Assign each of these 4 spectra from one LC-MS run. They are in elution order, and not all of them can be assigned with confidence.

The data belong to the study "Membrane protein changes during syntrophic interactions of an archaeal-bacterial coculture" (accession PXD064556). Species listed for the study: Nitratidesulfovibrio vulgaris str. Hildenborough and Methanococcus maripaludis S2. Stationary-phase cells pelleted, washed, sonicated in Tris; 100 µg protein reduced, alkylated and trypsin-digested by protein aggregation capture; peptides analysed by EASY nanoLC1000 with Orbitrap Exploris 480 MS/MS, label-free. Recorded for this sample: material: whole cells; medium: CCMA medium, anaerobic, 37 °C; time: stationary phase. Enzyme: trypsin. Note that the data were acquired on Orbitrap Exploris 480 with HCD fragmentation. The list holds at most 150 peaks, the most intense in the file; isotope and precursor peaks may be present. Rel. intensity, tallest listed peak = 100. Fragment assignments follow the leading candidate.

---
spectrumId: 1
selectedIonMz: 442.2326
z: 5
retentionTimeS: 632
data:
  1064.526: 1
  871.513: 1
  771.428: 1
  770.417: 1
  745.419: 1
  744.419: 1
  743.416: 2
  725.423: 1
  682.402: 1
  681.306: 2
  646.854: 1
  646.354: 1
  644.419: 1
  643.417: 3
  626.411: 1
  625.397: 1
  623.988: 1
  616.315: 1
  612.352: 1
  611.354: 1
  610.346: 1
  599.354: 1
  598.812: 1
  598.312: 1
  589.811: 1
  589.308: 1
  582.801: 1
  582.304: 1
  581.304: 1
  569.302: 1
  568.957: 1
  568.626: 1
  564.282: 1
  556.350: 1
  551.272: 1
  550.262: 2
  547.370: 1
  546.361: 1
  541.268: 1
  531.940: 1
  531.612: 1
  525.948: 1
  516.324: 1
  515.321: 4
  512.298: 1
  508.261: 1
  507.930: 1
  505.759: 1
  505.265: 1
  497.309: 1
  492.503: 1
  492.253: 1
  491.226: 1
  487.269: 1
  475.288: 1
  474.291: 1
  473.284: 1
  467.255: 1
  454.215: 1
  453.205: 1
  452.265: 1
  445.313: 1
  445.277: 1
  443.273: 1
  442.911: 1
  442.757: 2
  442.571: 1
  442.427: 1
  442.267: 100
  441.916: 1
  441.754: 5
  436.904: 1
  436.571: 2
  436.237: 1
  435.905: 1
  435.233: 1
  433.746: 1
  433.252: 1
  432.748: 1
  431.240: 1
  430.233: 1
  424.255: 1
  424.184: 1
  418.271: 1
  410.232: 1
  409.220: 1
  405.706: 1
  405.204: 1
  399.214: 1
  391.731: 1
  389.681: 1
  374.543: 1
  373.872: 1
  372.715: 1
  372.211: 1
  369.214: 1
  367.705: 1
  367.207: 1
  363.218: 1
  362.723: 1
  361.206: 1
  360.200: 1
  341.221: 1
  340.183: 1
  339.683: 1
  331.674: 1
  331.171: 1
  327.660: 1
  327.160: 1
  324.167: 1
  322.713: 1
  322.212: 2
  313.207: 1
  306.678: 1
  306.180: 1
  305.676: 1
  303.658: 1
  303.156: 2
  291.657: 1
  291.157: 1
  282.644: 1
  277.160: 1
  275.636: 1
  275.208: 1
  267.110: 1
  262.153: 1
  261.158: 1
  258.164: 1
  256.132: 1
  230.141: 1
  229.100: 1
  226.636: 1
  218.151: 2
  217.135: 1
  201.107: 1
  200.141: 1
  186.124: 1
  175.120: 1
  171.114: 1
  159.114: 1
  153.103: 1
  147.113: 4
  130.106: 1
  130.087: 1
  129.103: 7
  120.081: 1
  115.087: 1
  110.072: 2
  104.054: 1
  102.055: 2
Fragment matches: no assignments
Candidate: unknown
Measured neutral mass: 2206.127 Da

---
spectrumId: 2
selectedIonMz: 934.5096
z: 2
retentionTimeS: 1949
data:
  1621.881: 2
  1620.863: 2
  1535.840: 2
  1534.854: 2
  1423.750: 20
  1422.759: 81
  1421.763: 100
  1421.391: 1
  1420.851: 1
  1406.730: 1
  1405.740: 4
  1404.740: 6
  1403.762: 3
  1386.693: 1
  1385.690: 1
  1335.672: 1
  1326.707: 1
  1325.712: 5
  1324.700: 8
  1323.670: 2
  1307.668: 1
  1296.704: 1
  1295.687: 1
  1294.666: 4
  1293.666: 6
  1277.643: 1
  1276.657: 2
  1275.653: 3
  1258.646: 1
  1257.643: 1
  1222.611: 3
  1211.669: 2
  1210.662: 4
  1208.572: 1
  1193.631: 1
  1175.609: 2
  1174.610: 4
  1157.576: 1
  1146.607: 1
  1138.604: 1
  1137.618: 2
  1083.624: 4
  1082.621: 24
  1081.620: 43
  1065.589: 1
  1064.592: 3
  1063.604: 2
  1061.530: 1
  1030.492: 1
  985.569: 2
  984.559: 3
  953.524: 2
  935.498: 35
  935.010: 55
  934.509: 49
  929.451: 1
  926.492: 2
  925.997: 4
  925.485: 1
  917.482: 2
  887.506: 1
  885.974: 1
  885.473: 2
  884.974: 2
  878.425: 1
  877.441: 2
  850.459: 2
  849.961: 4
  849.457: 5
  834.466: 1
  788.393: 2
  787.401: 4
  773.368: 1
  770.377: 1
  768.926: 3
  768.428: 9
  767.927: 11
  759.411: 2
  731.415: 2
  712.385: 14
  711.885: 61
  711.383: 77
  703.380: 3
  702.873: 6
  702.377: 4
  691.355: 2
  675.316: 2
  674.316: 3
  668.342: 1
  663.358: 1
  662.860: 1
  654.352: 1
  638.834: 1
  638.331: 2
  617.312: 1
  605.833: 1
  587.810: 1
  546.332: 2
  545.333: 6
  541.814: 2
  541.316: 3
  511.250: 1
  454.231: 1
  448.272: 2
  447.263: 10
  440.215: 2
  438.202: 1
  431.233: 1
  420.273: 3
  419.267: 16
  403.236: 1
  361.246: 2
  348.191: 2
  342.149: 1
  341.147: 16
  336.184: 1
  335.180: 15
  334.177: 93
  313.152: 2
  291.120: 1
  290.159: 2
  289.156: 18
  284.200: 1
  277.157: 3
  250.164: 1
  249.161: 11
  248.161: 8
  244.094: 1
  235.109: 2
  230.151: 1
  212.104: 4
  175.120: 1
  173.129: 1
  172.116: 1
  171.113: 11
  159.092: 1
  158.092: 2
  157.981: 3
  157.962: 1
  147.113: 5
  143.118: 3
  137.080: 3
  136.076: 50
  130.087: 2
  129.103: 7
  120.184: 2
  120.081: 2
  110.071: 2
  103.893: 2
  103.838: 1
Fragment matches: 110.07 imm. H, 120.08 imm. F, 129.10 y1-H2O, 130.09 y1-NH3, 136.08 imm. Y, 137.08 imm. Y 13C, 143.12 a1, 147.11 y1, 230.15 y2-H2O, 248.16 y2, 334.18 b2, 335.18 b2 13C, 336.18 b2 13C2, 454.23 b7-NH3^2, 759.41 y13-NH3^2, 767.93 y13^2, 768.43 y13^2 13C, 768.93 y13^2 13C2, 849.46 y14^2, 849.96 y14^2 13C, 850.46 y14^2 13C2, 926.00 parent-NH3^2, 926.49 parent-NH3^2 13C, 934.51 parent^2, 935.01 parent^2 13C, 1534.85 y13, 1620.86 b13, 1621.88 b13 13C
Candidate: K(+42.01)YEKGLYHVKNAFTK
Probability correct: 40%
Measured neutral mass: 1867.005 Da

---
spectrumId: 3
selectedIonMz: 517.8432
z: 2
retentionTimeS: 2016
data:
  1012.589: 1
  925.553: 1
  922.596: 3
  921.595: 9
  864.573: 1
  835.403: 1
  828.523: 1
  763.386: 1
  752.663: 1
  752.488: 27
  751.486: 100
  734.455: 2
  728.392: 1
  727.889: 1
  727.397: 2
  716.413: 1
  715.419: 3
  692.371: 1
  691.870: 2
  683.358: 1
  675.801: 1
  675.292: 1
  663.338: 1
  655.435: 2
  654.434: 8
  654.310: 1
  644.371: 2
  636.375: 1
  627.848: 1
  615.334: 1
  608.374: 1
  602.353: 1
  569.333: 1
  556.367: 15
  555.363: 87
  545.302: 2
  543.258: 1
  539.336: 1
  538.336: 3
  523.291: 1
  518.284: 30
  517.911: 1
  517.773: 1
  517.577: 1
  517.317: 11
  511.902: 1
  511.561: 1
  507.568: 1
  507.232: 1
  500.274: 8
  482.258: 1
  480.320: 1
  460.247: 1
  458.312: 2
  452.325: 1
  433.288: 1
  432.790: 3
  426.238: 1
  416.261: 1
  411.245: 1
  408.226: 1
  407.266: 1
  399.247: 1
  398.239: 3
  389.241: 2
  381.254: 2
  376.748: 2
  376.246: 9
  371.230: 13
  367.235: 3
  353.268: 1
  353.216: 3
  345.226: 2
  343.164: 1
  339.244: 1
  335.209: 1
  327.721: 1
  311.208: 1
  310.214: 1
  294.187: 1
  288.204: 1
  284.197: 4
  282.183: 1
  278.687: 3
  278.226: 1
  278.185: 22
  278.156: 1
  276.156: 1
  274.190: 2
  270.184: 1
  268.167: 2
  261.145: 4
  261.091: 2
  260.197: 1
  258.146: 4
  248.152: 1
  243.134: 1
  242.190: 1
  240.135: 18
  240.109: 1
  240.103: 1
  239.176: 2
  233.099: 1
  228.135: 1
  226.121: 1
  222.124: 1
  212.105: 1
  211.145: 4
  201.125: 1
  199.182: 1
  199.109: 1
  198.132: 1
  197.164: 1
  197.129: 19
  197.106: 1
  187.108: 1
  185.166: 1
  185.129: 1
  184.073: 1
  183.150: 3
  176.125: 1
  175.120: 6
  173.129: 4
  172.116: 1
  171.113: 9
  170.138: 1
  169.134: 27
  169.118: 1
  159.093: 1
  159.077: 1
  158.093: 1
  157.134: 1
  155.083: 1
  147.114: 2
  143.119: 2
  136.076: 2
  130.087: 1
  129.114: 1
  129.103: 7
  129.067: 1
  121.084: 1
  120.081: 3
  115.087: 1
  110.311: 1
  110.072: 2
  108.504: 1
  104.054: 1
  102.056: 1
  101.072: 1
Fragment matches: 129.11 imm. R, 143.12 a2, 157.13 internal-LA-CO, 158.09 y1-NH3, 169.13 internal-PV-CO, 170.14 internal-PV-CO 13C, 171.11 b2, 172.12 b2 13C, 175.12 y1, 176.13 y1 13C, 183.15 internal-LP-CO, 185.13 internal-LA, 197.13 internal-PV, 198.13 internal-PV 13C, 211.15 internal-LP, 268.17 internal-GLP, 274.19 y2, 278.19 y5^2, 278.69 y5^2 13C, 282.18 internal-PLA, 284.20 b3, 310.21 internal-LPV, 327.72 y6^2, 345.23 y3, 367.24 internal-GLPV, 376.25 y7^2, 376.75 y7^2 13C, 381.25 b4, 407.27 internal-LPVP, 432.79 y8^2, 433.29 y8^2 13C, 452.33 a5, 458.31 y4, 480.32 b5, 538.34 y5-NH3, 539.34 y5-NH3 13C, 555.36 y5, 556.37 y5 13C, 654.43 y6, 655.44 y6 13C, 734.46 y7-NH3, 751.49 y7, 752.49 y7 13C, 864.57 y8, 921.60 y9, 922.60 y9 13C
Candidate: LGLPVPLAVR
Probability correct: 99%
Chemical formula: C49H87N13O11
Protein: Sun protein (sun, Q725R1)
Position in protein: 335-344
Measured neutral mass: 1033.672 Da
Residues the ladder does not order: none

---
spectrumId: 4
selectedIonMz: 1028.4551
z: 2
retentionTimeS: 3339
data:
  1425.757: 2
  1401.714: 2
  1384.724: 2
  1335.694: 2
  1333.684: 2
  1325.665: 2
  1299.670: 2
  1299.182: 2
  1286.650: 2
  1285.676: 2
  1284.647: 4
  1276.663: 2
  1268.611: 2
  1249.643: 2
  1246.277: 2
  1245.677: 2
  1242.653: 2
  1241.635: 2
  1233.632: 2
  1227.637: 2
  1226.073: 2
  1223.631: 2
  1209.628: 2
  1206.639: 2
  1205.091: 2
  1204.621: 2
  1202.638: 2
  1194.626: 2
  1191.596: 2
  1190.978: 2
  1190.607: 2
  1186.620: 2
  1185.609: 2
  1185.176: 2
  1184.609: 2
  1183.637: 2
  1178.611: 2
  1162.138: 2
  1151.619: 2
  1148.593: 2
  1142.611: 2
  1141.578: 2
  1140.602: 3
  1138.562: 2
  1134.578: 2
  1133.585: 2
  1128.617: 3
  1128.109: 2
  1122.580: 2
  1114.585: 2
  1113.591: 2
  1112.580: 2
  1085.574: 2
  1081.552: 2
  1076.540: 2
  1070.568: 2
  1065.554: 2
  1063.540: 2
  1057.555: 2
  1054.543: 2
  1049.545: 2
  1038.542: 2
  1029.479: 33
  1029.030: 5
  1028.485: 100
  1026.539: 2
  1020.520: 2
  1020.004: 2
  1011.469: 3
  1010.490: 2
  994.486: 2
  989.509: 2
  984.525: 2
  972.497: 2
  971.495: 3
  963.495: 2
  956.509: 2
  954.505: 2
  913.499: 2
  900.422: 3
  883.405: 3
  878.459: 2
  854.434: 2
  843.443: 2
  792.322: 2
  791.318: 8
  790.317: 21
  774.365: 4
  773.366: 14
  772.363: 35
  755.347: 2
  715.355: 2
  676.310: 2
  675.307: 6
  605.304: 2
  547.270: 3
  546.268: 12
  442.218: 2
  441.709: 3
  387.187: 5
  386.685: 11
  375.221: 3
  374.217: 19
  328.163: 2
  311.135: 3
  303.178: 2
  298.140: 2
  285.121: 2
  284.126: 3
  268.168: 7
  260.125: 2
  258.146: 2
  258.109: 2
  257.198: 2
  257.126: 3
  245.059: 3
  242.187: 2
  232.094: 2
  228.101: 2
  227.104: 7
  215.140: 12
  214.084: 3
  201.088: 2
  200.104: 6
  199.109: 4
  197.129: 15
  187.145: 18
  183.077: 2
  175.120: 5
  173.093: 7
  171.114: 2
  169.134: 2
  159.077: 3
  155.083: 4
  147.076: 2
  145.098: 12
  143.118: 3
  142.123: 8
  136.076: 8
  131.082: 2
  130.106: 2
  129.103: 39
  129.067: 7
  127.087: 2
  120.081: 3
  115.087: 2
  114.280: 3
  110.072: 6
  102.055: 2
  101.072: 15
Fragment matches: no assignments
Candidate: no peptide assigned
Measured neutral mass: 2054.896 Da